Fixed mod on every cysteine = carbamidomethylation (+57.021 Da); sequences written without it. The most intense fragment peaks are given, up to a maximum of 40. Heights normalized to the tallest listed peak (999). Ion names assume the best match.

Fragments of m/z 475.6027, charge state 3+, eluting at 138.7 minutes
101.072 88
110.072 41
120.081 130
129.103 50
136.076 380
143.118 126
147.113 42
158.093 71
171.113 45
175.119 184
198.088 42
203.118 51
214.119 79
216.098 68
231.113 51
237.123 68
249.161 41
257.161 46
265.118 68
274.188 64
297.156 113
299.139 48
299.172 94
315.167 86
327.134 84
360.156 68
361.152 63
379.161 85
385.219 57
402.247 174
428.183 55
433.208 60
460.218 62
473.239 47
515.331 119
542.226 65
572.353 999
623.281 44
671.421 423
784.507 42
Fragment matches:
101.072  imm(Q)
136.076  imm(Y)
143.118  int(GL-CO)
158.093  y1-NH3
171.113  int(GL)
175.119  y1
198.088  int(NT-H2O)
214.119  b2
216.098  int(NT)
237.123  int(TY-CO)
257.161  y2-NH3
265.118  int(TY)
274.188  y2
297.156  b3-H2O
299.139  int(YY-CO)
299.172  int(GLQ)
315.167  b3
327.134  int(YY)
361.152  int(NTY-H2O)
379.161  int(NTY)
385.219  y3-NH3
402.247  y3
428.183  int(TYY)
460.218  b4-H2O
515.331  y4
542.226  int(NTYY)
572.353  y5
623.281  b5-H2O
671.421  y6
784.507  y7
ID: VNTYYIVGLQVR, probability 0.99
Mass error: +2.7 ppm | Intensity explained: 87% | Protein: Zymogen granule membrane protein 16 (ZG16, O60844) | Taxon: Homo sapiens | Observed mass: 1423.786 Da

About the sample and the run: The origin of the sample is Homo sapiens. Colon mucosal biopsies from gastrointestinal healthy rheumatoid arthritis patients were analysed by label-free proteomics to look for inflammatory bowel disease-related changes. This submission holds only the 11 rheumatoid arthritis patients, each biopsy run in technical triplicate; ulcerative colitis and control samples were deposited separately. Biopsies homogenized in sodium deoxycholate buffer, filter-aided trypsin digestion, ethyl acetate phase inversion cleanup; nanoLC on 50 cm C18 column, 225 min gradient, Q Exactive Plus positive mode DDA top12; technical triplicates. Sample conditions: material: colon mucosa biopsy; clinical group: rheumatoid arthritis, gastrointestinal healthy; method: label-free LC-MS/MS, Q Exactive Plus, positive DDA. Enzyme used for proteolysis: trypsin. The data were collected using HCD fragmentation.